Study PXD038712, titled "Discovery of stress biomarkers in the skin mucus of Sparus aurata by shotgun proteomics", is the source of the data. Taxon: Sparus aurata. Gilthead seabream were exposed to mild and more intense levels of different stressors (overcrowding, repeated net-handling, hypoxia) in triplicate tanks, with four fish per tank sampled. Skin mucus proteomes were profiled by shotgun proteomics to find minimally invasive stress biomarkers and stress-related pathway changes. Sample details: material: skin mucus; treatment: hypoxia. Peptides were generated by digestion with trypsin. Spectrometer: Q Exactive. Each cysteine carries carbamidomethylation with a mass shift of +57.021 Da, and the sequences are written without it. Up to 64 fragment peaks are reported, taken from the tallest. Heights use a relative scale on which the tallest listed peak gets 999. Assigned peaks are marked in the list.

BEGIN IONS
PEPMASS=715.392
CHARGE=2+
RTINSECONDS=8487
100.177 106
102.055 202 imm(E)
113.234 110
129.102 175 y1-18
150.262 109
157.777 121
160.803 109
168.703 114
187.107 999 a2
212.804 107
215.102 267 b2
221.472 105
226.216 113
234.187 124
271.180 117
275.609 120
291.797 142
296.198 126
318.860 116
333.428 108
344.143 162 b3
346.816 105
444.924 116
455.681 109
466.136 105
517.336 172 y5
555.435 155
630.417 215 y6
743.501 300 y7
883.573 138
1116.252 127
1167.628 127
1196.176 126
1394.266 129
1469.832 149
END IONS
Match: DVEEDVIISVLAK
Probability: 90%
Modifications: none
Molecular formula: C63H108N14O23
Calculated monoisotopic mass: 1428.7712 Da
Backbone bonds with an ion: 5 of 12
Protein: Annexin (LOC115592787, A0A671XRZ8)
Measured neutral mass: 1428.769 Da